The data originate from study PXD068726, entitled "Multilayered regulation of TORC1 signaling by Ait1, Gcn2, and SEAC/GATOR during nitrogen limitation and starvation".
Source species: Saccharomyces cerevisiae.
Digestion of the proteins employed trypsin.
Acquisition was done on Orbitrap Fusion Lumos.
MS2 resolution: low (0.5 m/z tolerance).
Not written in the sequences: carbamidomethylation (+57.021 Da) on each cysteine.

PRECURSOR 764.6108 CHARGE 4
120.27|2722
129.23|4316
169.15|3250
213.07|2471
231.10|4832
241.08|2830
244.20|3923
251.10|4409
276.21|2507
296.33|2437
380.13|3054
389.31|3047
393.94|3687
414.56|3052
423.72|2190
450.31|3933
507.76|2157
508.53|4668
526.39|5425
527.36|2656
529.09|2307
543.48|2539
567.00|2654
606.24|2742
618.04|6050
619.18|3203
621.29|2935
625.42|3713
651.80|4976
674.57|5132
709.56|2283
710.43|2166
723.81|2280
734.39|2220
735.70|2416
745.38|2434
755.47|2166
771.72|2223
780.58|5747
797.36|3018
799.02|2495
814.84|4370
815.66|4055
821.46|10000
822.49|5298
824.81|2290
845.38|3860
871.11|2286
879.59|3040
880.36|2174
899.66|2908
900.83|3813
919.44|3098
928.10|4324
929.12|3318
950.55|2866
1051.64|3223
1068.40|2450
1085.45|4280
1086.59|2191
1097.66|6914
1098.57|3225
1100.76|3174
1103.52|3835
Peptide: EETKKEGDDAPES(+79.97)PDIHFEPVVHLEK
Confidence: 98%
Elemental formula: C130H200N33O50P
Precursor error: +9.2 ppm
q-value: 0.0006
Observed mass: 3054.414 Da
Order not shown by the fragments: E1-T3, K4-E6, G7-A10, P11-S13, P20-V21, E25-K26
Fragment matches:
276.21	y2
389.31	y3
526.39	y4
625.42	y5
821.46	y7
950.55	y8
1097.66	y9
618.04	y10²⁺
674.57	y11²⁺
780.58	y13²⁺
651.80	y16³⁺
899.66	y23³⁺
745.38	b6
1103.52	b10
797.36	b14²⁺
879.59	y15-H3PO4²⁺
241.08	b2-H2O
231.10	a2
120.27	immonium F
822.49	y7 iso1
1098.57	y9 iso1